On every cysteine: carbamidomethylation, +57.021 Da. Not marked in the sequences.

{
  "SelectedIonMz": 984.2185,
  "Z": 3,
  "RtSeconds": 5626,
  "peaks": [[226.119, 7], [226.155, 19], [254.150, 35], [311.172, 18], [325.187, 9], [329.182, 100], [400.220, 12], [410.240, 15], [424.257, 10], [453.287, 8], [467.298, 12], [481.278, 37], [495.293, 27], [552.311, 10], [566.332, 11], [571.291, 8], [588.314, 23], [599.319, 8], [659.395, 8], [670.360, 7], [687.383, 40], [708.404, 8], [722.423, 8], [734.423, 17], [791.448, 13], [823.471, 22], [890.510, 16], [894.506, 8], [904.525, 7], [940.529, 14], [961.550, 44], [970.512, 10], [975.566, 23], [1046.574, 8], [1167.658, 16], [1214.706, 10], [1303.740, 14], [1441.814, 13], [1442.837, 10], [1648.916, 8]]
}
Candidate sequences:
1. AAQFGLVPGVGVAPGVGVAPGVGVAPGVGLAPGVG (fairly confident)
Modifications: none
Molecular formula: C136H220N36O37
Calculated monoisotopic mass: 2949.6440 Da
Error: -3.5 ppm
Matched intensity: 61%
Backbone bonds with an ion: 9 of 34
Source protein: Elastin (ELN, P15502)
Organism: Homo sapiens
Stretches of unproven order: A1-L6, P8-V10, G11-A13, P14-A19, P20-V24, P26-L30, P32-G35
Peak labels:
mz,ion
226.119,APG internal
254.150,VPG internal
311.172,y4-18
325.187,GVAP internal
329.182,y4
400.220,y5
410.240,PGVGV internal
424.257,PGVGL internal
481.278,PGVGVA internal
495.293,PGVGLA internal
571.291,b6-17
588.314,b6
670.360,b7-17
687.383,b7
823.471,y10
894.506,y11
940.529,b10
1167.658,b13
1303.740,y16

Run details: Source species: Homo sapiens. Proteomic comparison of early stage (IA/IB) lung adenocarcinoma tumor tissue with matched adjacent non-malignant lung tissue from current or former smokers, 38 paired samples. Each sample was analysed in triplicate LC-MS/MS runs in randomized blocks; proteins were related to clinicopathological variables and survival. Tandem mass spectra were obtained by HCD.